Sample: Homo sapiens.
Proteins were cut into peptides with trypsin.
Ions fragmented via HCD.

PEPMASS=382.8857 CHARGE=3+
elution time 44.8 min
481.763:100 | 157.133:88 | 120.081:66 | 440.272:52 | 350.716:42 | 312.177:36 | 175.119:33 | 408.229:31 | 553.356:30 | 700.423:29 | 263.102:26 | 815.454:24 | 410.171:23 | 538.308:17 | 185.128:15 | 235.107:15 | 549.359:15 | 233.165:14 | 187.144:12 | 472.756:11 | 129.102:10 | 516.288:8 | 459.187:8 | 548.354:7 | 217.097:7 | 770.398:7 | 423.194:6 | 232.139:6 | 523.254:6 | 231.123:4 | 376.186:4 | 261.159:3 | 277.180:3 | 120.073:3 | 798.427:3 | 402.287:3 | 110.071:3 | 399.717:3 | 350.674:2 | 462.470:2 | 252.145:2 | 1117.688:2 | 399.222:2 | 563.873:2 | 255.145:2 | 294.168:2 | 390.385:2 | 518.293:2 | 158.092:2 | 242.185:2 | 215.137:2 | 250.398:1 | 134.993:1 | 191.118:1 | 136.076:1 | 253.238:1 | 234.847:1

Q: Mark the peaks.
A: 175.119 [y1], 312.177 [y2], 440.272 [y3], 553.356 [y4], 277.180 [y4^2], 700.423 [y5], 350.716 [y5^2], 815.454 [y6], 408.229 [y6^2], 481.763 [y7^2], 538.308 [y8^2], 185.128 [b2], 158.092 [y1-NH3], 294.168 [y2-H2O], 798.427 [y6-NH3], 399.222 [y6-H2O^2], 399.717 [y6-NH3^2], 472.756 [y7-H2O^2], 157.133 [a2], 233.165 [int. LF-CO], 235.107 [int. FD-CO], 242.185 [int. LK], 261.159 [int. LF], 263.102 [int. FD], 376.186 [int. LFD], 410.171 [int. FDF], 523.254 [int. LFDF], 110.071 [imm(H)], 120.081 [imm(F)]

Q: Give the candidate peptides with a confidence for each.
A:
* ALFDFLKHR [0.99]

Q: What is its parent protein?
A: Voltage-dependent L-type calcium channel subunit beta-1 (CACNB1, Q02641), residues 251 to 259; the same sequence is also encoded elsewhere (other genes: 3).

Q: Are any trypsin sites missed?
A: The peptide has 1, after K7.